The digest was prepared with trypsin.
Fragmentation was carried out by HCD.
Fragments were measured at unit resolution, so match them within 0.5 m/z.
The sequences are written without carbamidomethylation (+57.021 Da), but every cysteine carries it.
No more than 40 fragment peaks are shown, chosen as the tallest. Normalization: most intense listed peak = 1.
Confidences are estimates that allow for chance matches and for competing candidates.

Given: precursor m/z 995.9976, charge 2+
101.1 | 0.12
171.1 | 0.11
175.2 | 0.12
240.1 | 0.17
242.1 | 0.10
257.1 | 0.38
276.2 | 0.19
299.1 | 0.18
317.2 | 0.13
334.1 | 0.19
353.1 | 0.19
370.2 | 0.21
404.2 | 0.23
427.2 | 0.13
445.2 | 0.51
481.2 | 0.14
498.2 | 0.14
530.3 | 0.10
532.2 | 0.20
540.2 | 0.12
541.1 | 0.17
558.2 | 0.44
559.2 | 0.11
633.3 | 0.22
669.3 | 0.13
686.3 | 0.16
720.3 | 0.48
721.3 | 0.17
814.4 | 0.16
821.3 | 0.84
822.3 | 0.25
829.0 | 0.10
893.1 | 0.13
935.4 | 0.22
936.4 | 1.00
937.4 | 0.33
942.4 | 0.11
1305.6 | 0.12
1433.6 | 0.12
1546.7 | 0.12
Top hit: STQQLQQQLN[Deamidated]TSTQQTR, probability 90%
Calculated monoisotopic mass: 1989.9716 Da; Mass error: +4.6 ppm; Intensity explained: 79%; Cleavages seen: 14 of 16; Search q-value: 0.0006
Fragment ions: 171.1: b2-18; 175.2: y1; 276.2: y2; 299.1: b3-18; 317.2: b3; 404.2: y3; 427.2: b4-18; 445.2: b4; 530.3: a5; 532.2: y4; 540.2: b5-18; 541.1: b5-17; 558.2: b5; 559.2: b5 M+1; 633.3: y5; 669.3: b6-17; 686.3: b6; 720.3: y6; 721.3: y6 M+1; 814.4: b7; 821.3: y7; 822.3: y7 M+1; 829.0: y14-18^2+; 893.1: y15-18^2+; 936.4: y8; 937.4: y8 M+1; 942.4: b8; 1305.6: y11; 1433.6: y12; 1546.7: y13